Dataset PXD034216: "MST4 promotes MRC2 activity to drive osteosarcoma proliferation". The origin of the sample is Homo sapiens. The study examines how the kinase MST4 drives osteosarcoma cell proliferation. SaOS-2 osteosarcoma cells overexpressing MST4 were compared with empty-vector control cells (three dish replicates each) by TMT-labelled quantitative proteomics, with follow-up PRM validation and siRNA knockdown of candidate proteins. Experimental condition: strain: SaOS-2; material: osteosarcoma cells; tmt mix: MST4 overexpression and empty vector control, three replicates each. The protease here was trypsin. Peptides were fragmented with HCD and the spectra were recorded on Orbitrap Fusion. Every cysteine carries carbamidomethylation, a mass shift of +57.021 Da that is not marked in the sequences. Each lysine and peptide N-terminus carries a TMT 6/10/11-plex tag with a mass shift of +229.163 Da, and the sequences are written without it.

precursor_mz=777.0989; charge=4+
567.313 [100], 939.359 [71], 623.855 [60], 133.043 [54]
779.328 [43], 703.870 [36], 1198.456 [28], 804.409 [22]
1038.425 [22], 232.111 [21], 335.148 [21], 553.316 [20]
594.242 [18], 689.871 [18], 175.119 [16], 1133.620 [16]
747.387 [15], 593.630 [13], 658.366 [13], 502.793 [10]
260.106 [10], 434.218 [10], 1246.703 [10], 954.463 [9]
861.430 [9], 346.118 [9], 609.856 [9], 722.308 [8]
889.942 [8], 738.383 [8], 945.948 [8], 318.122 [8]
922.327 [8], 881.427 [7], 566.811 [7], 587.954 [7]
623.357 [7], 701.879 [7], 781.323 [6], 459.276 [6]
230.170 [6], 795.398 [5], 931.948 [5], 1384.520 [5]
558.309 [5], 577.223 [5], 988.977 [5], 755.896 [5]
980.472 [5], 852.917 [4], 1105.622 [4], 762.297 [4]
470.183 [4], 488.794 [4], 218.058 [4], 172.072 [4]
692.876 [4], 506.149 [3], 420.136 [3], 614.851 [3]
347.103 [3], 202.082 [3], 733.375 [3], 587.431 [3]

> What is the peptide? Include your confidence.
KENSSEICSNNGECVCGQCVCR
Match confidence: 99%

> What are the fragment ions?
133.043 -> immonium C(cam), 172.072 -> internal NG, 175.119 -> y1, 202.082 -> internal NS, 218.058 -> internal CG, 230.170 -> intact tag, 232.111 -> internal CV-CO, 260.106 -> internal CV, 318.122 -> y2-NH3, 335.148 -> y2, 346.118 -> internal CGQ, 347.103 -> internal GEC, 420.136 -> internal CVC, 434.218 -> y3, 459.276 -> b4++, 470.183 -> y7++, 502.793 -> b5++, 506.149 -> internal CGQC, 558.309 -> b6-H2O++, 567.313 -> b6++, 577.223 -> y4-NH3, 587.431 -> b1, 614.851 -> b7-H2O++, 623.855 -> b7++, 703.870 -> b8++, 722.308 -> y5, 738.383 -> b9-H2O++, 747.387 -> b9++, 762.297 -> y6-NH3, 779.328 -> y6, 795.398 -> b10-H2O++, 804.409 -> b10++, 852.917 -> b11-NH3++, 861.430 -> b11++, 881.427 -> b12-NH3++, 889.942 -> b12++, 922.327 -> y7-NH3, 939.359 -> y7, 945.948 -> b13-NH3++, 954.463 -> b13++, 1038.425 -> y8, 1105.622 -> a6, 1133.620 -> b6, 1198.456 -> y9, 1246.703 -> b7, 1384.520 -> y11